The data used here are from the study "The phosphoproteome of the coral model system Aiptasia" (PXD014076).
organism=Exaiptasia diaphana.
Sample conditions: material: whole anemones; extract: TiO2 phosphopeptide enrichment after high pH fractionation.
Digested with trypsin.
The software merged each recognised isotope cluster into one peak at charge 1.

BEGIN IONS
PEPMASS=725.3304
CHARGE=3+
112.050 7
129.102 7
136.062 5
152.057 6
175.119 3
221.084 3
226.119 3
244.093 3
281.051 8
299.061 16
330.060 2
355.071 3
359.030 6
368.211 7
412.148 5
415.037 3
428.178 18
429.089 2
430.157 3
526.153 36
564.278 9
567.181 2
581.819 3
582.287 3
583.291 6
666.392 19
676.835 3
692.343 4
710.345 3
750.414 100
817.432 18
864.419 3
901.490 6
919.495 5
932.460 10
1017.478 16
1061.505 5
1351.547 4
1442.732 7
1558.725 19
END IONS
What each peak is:
y1: 175.119
y6: 666.392
y9: 1017.478
y15: 1558.725
y7-H3PO4++: 368.211
y9-H3PO4: 919.495
b5-H2O: 430.157
Candidate peptides:
1. SDSSAPAPQTGSAPSS(ph)PPPTVR [low, 60%]
Observed mass: 2172.969 Da